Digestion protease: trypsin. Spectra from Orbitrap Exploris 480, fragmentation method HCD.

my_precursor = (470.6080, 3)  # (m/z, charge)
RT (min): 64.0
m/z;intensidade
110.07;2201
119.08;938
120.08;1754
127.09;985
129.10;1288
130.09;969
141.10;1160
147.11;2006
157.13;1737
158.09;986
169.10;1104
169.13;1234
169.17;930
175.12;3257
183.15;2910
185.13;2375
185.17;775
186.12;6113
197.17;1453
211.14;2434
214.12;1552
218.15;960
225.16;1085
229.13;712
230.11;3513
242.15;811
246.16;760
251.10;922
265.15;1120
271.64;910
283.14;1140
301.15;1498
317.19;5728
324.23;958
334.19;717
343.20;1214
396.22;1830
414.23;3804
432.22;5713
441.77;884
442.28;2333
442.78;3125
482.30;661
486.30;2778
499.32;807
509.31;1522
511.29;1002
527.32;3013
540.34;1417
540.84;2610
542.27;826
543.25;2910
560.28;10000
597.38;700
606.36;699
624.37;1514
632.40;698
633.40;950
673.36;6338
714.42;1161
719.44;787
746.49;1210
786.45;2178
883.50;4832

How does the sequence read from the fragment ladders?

Precursor m/z = 470.6080, charge = 3+, neutral mass = 1408.802 Da.

y ions, from the C-terminus, starting at water plus a proton (19.018):
y1 175.12: +156.10 = R
y2 246.16: +71.04 = A
y3 317.19: +71.03 = A
y4 432.22: +115.03 = D
y5 560.28: +128.06 = Q
y6 673.36: +113.08 = L/I
y7 786.45: +113.09 = L/I
y8 883.50: +97.05 = P
Whole peptide (MH+) minus the last y ion: 526.31 = an unread stretch

b fragments, read from the N-terminus, starting with one proton (1.007):
b2 185.13: +184.12 = possibly A + L/I
b4 414.23: +229.10 = possibly Q + T
b5 527.32: +113.09 = L/I
b6 624.37: +97.05 = P

Combined: [184.12 Da][229.10 Da]LPLLQDAAR. These steps give only the mass of each gap. Each L may be isoleucine.

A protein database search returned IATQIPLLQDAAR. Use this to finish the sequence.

- IA: calculated 184.121, observed 184.12
- TQ: calculated 229.106, observed 229.10
Calculated mass 1408.804 Da; observed 1408.802 Da.

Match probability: 99%
Identified fragments: 157.13 (a2), 158.09 (y1-NH3), 175.12 (y1), 183.15 (internal IP-CO), 185.13 (b2), 211.14 (internal IP), 229.13 (y2-NH3), 230.11 (internal TQ), 242.15 (internal QI), 246.16 (y2), 271.64 (y5-H2O^2), 283.14 (internal ATQ-H2O), 301.15 (internal ATQ), 317.19 (y3), 324.23 (internal IPL), 343.20 (internal TQI), 396.22 (b4-H2O), 414.23 (b4), 432.22 (y4), 499.32 (a5), 509.31 (b5-H2O), 527.32 (b5), 542.27 (y5-H2O), 543.25 (y5-NH3), 560.28 (y5), 606.36 (b6-H2O), 624.37 (b6), 673.36 (y6), 719.44 (b7-H2O), 786.45 (y7), 883.50 (y8)